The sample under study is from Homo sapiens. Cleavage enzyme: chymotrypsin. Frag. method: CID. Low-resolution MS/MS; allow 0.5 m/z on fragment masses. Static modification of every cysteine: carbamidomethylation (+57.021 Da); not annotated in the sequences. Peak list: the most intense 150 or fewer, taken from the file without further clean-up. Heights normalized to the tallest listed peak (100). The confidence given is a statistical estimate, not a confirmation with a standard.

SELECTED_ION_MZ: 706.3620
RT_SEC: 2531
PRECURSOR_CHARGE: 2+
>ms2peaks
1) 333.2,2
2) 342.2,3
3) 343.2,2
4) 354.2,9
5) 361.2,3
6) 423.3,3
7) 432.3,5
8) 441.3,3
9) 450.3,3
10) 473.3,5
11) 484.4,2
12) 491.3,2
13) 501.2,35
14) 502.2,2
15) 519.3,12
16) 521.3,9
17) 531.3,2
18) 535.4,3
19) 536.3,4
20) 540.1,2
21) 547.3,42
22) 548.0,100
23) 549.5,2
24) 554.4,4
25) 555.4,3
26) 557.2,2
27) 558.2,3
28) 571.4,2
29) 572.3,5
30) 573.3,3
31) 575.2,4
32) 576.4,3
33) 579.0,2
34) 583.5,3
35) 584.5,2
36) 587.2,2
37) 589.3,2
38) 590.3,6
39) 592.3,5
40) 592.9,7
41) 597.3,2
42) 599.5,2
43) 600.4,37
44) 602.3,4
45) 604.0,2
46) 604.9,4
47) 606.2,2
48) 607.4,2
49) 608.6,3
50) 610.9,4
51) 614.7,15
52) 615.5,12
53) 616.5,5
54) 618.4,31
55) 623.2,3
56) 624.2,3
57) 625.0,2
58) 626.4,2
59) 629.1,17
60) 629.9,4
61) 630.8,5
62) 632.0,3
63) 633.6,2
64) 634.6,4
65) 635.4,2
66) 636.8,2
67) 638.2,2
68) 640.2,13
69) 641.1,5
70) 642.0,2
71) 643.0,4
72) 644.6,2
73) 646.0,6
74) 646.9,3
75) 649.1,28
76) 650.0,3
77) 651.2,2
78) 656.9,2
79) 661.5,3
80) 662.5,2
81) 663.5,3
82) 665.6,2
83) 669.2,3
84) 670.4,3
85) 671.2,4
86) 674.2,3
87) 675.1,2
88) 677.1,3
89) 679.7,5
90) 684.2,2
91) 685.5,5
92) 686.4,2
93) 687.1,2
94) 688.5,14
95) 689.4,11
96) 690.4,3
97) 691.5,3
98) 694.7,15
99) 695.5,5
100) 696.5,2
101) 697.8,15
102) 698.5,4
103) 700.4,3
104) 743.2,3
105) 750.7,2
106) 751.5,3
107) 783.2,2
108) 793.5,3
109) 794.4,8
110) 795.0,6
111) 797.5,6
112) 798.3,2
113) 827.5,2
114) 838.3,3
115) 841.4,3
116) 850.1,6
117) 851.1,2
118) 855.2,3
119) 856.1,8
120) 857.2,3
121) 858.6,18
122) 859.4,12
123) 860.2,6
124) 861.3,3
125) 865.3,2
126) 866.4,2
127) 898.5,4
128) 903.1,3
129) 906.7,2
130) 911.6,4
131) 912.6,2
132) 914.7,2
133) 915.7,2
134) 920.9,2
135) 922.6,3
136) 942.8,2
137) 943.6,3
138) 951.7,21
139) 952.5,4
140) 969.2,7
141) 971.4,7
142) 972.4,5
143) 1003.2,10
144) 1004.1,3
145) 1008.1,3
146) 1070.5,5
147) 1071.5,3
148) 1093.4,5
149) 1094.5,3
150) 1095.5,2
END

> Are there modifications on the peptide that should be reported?
None.

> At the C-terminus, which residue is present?
P, proline.

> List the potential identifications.
EVIVIDQNDNRP
Confidence: very high
Next best: none found

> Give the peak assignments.
342.2 (b_3), 423.3 (b_4-H2O), 441.3 (b_4), 501.2 (y_4), 502.2 (y_4 iso1), 554.4 (b_5), 649.1 (b_11++), 697.8 (precursor-H2O++), 797.5 (b_7), 858.6 (y_7), 911.6 (b_8), 912.6 (b_8 iso1)

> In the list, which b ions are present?
b3, b4, b5, b7, b8 and b11.

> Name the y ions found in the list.
y4 and y7.